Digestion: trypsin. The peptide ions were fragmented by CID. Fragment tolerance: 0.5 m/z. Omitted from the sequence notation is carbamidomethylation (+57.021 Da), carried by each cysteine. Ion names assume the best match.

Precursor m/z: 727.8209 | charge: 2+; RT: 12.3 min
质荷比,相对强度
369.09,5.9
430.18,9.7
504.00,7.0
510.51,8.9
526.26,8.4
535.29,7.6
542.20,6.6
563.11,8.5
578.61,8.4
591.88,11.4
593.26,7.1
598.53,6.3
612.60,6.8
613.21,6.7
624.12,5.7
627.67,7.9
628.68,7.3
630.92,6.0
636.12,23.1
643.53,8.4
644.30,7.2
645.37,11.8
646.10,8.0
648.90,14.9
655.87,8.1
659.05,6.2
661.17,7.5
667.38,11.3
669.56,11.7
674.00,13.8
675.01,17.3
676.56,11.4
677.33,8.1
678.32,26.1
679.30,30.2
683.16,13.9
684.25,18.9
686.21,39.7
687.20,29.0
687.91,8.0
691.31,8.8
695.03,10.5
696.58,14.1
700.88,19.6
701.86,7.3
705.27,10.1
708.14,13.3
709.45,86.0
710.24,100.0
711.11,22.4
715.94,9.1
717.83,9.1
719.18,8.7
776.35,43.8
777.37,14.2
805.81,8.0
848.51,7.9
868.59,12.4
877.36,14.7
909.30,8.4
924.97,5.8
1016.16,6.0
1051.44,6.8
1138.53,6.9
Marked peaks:
776.35 → y7
877.36 → y8 +T
526.26 → y10++ +SS
1138.53 → y11 +S
613.21 → y12++ +S
648.90 → y13++ +A
679.30 → y6 or b8
777.37 → y7 iso1
Leading candidate: SAASSSSTPSSENSR [99%]
Modifications: none; Elemental formula: C54H91N19O28; Calculated monoisotopic mass: 1453.6281 Da; Error: -0.6 ppm; Measured neutral mass: 1453.627 Da; Order taken from the database: S1-A2, P9-R15